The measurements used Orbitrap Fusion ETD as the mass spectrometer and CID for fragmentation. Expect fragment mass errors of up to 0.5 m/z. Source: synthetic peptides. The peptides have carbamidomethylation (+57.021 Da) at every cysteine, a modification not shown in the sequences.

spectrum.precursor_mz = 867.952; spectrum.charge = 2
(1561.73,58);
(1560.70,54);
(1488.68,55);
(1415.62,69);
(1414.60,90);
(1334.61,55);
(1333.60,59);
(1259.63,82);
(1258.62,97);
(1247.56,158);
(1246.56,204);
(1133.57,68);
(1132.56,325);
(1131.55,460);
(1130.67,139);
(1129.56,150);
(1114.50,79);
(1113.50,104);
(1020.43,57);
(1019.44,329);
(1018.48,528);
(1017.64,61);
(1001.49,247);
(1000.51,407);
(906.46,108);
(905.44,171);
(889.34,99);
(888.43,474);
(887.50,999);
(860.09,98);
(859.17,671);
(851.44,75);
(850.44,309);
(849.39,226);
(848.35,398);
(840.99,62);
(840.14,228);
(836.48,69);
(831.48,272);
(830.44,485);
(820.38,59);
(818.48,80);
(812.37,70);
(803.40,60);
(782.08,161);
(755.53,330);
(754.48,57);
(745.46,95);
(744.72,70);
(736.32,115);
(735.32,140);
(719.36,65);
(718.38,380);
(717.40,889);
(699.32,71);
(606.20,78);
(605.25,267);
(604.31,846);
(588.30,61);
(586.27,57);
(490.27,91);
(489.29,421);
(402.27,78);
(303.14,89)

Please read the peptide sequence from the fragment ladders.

The precursor, m/z 867.952 with charge state 2+, has neutral mass 1733.889 Da.

With water plus a proton (19.018) as the starting point, the y ladder from the C-terminus reads:
y2 303.14: +284.12 = a gap that could be F + H, or H + M(+15.99), or K/Q + R
y3 402.27: +99.13 = V
y4 489.29: +87.02 = S
y5 604.31: +115.02 = D
y6 717.40: +113.09 = L/I
y7 830.44: +113.04 = L/I
y8 887.50: +57.06 = G
y9 1000.51: +113.01 = L/I
y10 1129.56: +129.05 = E
y11 1258.62: +129.06 = E
y13 1488.68: +230.06 = a gap that could be D + D, or E + T, or M + V
Last y ion to whole peptide (MH+): 246.22 = a gap that could be D + M, or F + V, or M(+15.99) + V

b fragments, read from the N-terminus, starting with one proton (1.007):
b? 606.20: +605.19 = an open gap
b? 735.32: +129.12 = E
b? 848.35: +113.03 = L/I
b? 905.44: +57.09 = G
b? 1018.48: +113.04 = L/I
b? 1131.55: +113.07 = L/I
b? 1246.56: +115.01 = D
b? 1333.60: +87.04 = S
b? 1560.70: +227.10 = a gap that could be A + R, or K/Q + V, or L/I + N
From: last b ion; to: whole peptide (MH+ - H2O); difference: 156.19 = R

The complement of y 303.14 lies 127.94 from b 1560.70: K/Q

So far the sequence reads [246.22 Da][230.06 Da]EELGLLDSV(K/Q)R, with masses in place of the unread parts. L is written for L/I.

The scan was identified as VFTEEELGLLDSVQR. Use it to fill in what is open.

246.22 Da is VF, whose residues add up to 246.137.
230.06 Da is TE, whose residues add up to 230.090.
The peptide's calculated mass is 1733.884 Da.

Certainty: very likely
Alternatives: VFTEEELGLLDVSQR - long shot
Annotation (best match):
  303.14 y2
  402.27 y3
  489.29 y4
  490.27 y4 iso1
  586.27 y5-H2O
  588.30 b5-H2O
  604.31 y5
  605.25 y5 iso1
  606.20 b5
  699.32 y6-H2O
  717.40 y6
  718.38 y6 iso1
  735.32 b6
  812.37 y7-H2O
  818.48 y14^2
  820.38 a7
  830.44 y7
  831.48 y7 iso1
  848.35 b7
  849.39 b7 iso1
  859.17 precursor-H2O^2
  887.50 y8
  888.43 y8 iso1
  905.44 b8
  906.46 b8 iso1
  1000.51 y9
  1001.49 y9 iso1
  1018.48 b9
  1019.44 b9 iso1
  1113.50 b10-H2O
  1114.50 b10-H2O iso1
  1129.56 y10
  1131.55 b10
  1132.56 b10 iso1
  1246.56 b11
  1247.56 b11 iso1
  1258.62 y11
  1259.63 y11 iso1
  1333.60 b12
  1334.61 b12 iso1
  1414.60 b13-H2O
  1415.62 b13-H2O iso1
  1488.68 y13
  1560.70 b14
  1561.73 b14 iso1